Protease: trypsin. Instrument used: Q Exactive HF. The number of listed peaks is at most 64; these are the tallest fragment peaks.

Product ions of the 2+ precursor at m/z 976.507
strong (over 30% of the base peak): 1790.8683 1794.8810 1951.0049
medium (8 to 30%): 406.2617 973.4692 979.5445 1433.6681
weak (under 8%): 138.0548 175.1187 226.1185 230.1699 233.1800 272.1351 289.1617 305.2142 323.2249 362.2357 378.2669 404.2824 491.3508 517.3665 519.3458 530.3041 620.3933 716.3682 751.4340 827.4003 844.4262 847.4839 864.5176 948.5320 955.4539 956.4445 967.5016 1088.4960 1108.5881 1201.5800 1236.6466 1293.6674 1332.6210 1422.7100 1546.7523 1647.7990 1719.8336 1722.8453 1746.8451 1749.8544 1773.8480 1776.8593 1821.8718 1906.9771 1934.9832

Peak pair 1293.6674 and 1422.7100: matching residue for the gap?
The match is glutamate (E): gap 129.0426, residue mass 129.0426.

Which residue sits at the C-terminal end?
Arginine, written R.

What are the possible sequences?
[TMTpro]-TITMLDEQGEQLNR
Reliability: 0.99

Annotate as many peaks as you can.
175.1187 → y1+
272.1351 → y2-NH3+
289.1617 → y2+
305.2142 → intact tag
378.2669 → a1+
406.2617 → b1+
491.3508 → a2+
519.3458 → b2+
530.3041 → y4+
620.3933 → b3+
716.3682 → y6+
751.4340 → b4+
827.4003 → y7-NH3+
844.4262 → y7+
864.5176 → b5+
955.4539 → y8-H2O+
956.4445 → y8-NH3+
967.5016 → precursor-H2O++
973.4692 → y8+
979.5445 → b6+
1088.4960 → y9+
1108.5881 → b7+
1201.5800 → y10+
1236.6466 → b8+
1293.6674 → b9+
1332.6210 → y11+
1422.7100 → b10+
1433.6681 → y12+
1546.7523 → y13+

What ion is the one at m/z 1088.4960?
Assignment for m/z 1088.4960: y9+, i.e. the last 9 residues (DEQGEQLNR), charge 1+.

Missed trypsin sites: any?
There are none.

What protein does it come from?
Synaptosomal-associated protein 23 (Snap23, O70377), residues 41 to 54.